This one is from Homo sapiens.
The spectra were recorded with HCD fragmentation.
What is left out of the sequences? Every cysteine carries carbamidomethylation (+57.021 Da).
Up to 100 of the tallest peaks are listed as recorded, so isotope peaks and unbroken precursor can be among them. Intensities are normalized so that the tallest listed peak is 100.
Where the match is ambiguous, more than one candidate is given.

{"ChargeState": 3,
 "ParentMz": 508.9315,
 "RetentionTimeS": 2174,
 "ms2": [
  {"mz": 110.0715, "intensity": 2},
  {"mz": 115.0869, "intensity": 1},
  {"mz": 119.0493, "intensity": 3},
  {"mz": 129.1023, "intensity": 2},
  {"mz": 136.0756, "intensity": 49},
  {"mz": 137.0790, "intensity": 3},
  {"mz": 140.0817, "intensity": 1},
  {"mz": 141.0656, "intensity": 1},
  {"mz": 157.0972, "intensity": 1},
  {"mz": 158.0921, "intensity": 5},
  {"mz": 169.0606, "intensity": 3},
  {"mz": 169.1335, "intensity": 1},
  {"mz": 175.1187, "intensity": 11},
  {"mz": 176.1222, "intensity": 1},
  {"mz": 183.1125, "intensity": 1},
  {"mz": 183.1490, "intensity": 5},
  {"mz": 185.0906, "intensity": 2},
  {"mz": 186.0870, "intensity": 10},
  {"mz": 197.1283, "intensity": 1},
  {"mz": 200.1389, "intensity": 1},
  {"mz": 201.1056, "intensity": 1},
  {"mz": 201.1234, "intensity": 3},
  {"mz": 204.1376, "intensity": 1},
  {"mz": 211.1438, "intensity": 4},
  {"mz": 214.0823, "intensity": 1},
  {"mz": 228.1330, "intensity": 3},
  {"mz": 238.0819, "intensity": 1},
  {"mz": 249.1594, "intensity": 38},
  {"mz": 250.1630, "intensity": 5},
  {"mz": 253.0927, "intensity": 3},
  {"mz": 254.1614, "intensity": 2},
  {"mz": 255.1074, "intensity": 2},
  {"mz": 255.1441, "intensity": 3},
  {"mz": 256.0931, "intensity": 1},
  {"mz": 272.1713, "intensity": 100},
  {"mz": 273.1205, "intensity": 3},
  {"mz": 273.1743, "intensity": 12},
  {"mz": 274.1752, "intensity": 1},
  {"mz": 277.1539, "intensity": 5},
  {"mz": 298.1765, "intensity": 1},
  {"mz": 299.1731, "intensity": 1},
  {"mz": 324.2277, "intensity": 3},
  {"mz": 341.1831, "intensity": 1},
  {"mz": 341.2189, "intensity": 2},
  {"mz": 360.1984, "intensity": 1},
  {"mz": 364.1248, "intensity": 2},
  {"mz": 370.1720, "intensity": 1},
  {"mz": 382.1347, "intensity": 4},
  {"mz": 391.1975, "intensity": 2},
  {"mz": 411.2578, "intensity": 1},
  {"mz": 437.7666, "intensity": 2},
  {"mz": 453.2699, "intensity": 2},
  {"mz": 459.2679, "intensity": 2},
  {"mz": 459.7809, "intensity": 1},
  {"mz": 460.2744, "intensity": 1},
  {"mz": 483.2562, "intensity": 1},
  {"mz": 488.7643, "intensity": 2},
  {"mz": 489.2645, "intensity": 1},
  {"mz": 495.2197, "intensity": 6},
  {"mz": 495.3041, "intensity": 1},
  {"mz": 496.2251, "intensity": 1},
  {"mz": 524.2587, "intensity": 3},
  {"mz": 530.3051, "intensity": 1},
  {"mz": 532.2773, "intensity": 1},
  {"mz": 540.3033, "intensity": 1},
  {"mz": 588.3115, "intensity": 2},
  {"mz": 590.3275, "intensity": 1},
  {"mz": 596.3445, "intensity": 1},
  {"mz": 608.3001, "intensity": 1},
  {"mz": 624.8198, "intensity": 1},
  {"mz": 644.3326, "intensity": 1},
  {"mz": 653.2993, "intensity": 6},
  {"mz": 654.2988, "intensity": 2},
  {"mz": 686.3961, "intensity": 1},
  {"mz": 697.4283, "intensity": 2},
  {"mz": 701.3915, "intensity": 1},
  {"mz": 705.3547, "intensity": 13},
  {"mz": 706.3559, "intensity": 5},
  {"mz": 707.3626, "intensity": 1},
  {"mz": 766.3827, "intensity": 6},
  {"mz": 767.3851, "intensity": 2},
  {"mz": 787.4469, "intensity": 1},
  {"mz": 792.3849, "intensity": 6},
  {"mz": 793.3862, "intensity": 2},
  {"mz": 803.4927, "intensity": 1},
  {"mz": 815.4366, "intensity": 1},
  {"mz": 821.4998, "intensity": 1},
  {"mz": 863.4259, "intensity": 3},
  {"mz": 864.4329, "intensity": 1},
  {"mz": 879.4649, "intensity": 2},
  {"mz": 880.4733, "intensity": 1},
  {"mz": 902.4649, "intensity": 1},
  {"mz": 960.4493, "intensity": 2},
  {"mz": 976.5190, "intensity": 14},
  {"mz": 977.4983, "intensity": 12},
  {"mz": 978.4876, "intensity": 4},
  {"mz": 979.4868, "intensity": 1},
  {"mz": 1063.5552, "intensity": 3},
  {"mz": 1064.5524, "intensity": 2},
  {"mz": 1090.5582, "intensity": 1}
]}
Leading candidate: YINASPIIEHDPR [99%]
Mods: none; Formula: C68H105N19O21; Precursor mass error: -0.4 ppm; Explained intensity: 82%; Order taken from the database: Y1-I2, H10-D11
Peak annotations:
175.1187	y1
272.1713	y2
524.2587	y4
653.2993	y5
766.3827	y6
879.4649	y7
976.5190	y8
488.7643	y8^2
1063.5552	y9
532.2773	y9^2
624.8198	y11^2
277.1539	b2
391.1975	b3
158.0921	y1-NH3
254.1614	y2-H2O
255.1441	y2-NH3
370.1720	y3-NH3
249.1594	a2
157.0972	int. SP-CO
183.1490	int. PI-CO
185.0906	int. SP
186.0870	int. NA
200.1389	int. IN-CO
211.1438	int. PI
228.1330	int. IN
253.0927	int. HD
255.1074	int. NAS-H2O
273.1205	int. NAS
298.1765	int. SPI
299.1731	int. INA
324.2277	int. PII
364.1248	int. EHD-H2O
382.1347	int. EHD
411.2578	int. SPII
453.2699	int. PIIE
495.2197	int. IEHD
590.3275	int. PIIEH
705.3547	int. PIIEHD
110.0715	immonium H
136.0756	immonium Y
137.0790	immonium Y M+1
176.1222	y1 M+1
250.1630	a2 M+1
273.1743	y2 M+1
274.1752	y2 M+2
489.2645	y8^2 M+1
496.2251	int. IEHD M+1
654.2988	y5 M+1
706.3559	int. PIIEHD M+1
707.3626	int. PIIEHD M+2
767.3851	y6 M+1
880.4733	y7 M+1
1064.5524	y9 M+1